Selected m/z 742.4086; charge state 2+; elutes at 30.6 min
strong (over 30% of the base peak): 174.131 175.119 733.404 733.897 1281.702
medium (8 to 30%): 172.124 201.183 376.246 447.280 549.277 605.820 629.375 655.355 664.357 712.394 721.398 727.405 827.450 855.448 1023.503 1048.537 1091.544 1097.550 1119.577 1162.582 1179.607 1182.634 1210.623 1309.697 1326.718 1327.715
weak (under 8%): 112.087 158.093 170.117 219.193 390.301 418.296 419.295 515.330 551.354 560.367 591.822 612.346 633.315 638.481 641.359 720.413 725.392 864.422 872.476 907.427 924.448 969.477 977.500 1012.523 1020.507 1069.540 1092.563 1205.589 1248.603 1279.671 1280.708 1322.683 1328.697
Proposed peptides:
#1 [+304.2054]-AAISGENAGLVR with a sodium ion in place of a proton (+21.982 Da); the site is not settled 0.90
Peak assignments: Imm-R-NH3 at 112.09 | y1-NH3+ at 158.09 | y1+ at 175.12 | b1+ at 376.25 | a2+ at 419.30 | b2+ at 447.28 | y5+ at 515.33 | b3+ at 560.37 | y6-NH3+ at 612.35 | y6+ at 629.38 | precursor-H2O++ at 733.40 | precursor-NH3++ at 733.90 | a6+ at 827.45 | b6+ at 855.45 | y9-NH3+ at 907.43 | y9+ at 924.45 | b7+ at 969.48 | y10-NH3+ at 1020.51 | b8-NH3+ at 1023.50 | y11-NH3+ at 1091.54 | b9+ at 1097.55 | a10+ at 1182.63 | b10+ at 1210.62 | a11+ at 1281.70 | b11+ at 1309.70

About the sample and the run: Organism(s): Bos taurus. The sample: material: serum; extract: abundant protein depletion (ProteoMiner), tryptic peptides. Protease for the digest: trypsin. Acquisition: HCD on LTQ Orbitrap.